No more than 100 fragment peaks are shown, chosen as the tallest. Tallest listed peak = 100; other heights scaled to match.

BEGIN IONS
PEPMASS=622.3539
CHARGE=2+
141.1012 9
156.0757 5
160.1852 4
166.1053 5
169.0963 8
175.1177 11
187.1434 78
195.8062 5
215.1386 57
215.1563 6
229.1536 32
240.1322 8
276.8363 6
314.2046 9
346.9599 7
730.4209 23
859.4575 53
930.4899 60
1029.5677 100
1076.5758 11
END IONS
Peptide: TIVAESLQQVR
Confidence: firm, 99%
PTMs: none
Calculated mass: 1242.6932 Da
Mass error: +0.0 ppm
Bonds covered: 5 of 10
Observed mass: 1242.693 Da
Termini: one end was not made by the enzyme
Assignments: 1029.5677 -> y9, 187.1434 -> a2, 930.4899 -> y8, 215.1386 -> b2, 859.4575 -> y7, 730.4209 -> y6, 175.1177 -> y1, 314.2046 -> b3

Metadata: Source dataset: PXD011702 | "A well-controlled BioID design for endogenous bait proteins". Organism: Homo sapiens. Conditions of this sample: strain: HCT116; material: cells; treatment: doxorubicin and biotin; dose: doxorubicin 1 µM; biotin 50 µM; time: 24 h; medium: McCoy's 5A with dialyzed FBS; extract: streptavidin enrichment of biotinylated proteins. Proteolytic enzyme: trypsin. The peptides were measured on Q Exactive. Peaks come from MaxQuant's processed lists, in which most multiply charged fragments are given as 1+.